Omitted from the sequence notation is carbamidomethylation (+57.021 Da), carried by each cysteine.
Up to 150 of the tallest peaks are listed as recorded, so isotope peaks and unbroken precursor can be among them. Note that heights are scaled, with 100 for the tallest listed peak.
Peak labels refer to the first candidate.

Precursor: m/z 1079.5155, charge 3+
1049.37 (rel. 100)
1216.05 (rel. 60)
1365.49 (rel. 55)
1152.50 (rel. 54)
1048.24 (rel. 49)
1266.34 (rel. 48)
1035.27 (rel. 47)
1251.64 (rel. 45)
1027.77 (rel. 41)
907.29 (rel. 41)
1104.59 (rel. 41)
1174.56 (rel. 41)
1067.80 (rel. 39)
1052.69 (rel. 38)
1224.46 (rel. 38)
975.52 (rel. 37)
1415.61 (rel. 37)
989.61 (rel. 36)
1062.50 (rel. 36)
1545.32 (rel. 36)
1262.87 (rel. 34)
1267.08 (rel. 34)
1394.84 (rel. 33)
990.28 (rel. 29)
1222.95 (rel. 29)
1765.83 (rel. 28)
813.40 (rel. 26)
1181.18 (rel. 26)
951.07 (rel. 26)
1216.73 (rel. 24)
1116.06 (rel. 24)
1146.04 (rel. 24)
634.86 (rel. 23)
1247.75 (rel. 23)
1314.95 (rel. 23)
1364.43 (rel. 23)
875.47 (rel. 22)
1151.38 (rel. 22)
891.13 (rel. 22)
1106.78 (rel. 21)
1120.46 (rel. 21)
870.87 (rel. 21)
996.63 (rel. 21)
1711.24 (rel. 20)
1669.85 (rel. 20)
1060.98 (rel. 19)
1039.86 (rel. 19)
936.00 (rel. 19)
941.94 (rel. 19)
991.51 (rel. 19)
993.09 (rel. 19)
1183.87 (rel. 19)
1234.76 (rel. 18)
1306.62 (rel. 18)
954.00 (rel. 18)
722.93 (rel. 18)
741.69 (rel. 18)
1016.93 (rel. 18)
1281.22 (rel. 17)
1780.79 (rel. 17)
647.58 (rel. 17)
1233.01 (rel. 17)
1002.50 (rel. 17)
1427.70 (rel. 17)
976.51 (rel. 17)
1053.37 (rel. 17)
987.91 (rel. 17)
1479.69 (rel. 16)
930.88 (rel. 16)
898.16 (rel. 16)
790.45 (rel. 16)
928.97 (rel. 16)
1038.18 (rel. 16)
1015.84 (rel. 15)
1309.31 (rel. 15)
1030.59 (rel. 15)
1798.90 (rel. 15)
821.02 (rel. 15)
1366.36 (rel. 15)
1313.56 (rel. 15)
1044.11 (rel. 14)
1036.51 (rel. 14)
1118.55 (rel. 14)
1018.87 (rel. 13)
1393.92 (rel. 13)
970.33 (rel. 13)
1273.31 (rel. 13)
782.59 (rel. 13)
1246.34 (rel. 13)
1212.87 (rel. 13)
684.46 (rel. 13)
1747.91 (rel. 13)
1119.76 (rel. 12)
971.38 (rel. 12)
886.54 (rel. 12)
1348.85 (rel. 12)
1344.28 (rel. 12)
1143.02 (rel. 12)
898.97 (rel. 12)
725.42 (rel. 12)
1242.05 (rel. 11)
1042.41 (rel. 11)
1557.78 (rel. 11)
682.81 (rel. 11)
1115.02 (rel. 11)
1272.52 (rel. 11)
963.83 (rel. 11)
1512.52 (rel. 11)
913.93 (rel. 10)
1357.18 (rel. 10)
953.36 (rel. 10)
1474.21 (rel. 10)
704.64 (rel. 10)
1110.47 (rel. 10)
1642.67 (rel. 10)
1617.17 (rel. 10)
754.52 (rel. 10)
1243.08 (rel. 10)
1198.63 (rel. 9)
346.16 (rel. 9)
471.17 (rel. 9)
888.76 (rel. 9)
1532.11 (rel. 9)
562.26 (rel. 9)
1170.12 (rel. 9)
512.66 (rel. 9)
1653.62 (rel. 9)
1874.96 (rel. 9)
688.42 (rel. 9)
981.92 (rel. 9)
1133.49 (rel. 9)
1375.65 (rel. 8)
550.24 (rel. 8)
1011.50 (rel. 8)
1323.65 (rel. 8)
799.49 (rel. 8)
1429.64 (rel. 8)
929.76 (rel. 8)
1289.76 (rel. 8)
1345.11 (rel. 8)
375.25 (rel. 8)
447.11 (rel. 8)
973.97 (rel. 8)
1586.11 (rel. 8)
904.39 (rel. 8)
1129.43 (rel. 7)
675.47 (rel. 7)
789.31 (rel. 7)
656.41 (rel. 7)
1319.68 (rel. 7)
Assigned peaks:
- 675.47: y6+
- 790.45: y7+ +D
- 975.52: y9+ +GK
- 1104.59: y10+ +E
- 1251.64: y11+ +F
- 1479.69: y13+ +DL
- 904.39: y16++ +QTV
- 1216.05: y21++
- 1266.34: y22++ +T
- 1344.28: y24++ +GV
- 989.61: y26+++ +DY
- 550.24: b5+
- 1429.64: b13+
- 1557.78: b14+ +Q
- 1224.46: b22++
- 789.31: b8-H2O+
- 1133.49: b11-H2O+
- 976.51: y9+ 13C
Leading candidate: AAEDYGVTKTDMFQTVDLFEGKDMAAVQR
Estimated confidence: 0.90
Modified residues: none
Elemental formula: C140H218N36O48S2
Theoretical neutral mass: 3235.5166 Da
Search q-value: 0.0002
Neutral mass: 3235.525 Da
Order not shown by the fragments: A1-E3, D4-Y5, G6-V7, K9-F13, T15-V16, D17-L18, G21-K22, M24-R29

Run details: Sample from Rattus norvegicus. The study asks how elevated intraocular pressure changes the retina proteome in a rat model of glaucoma. Ocular hypertension was induced in male retired breeder Brown Norway rats by hypertonic saline injection into an episcleral vein, and retinae were collected three weeks later. These were compared with normotensive control retinae by label-free shotgun proteomics, with selected proteins verified by targeted PRM. Sample conditions: strain: Brown Norway; material: retina; health: ocular hypertension; treatment: hypertonic saline episcleral vein injection; time: 3 weeks after ocular hypertension. Cleavage enzyme: trypsin. MS used: LTQ Orbitrap Velos. Expect fragment mass errors of up to 0.5 m/z.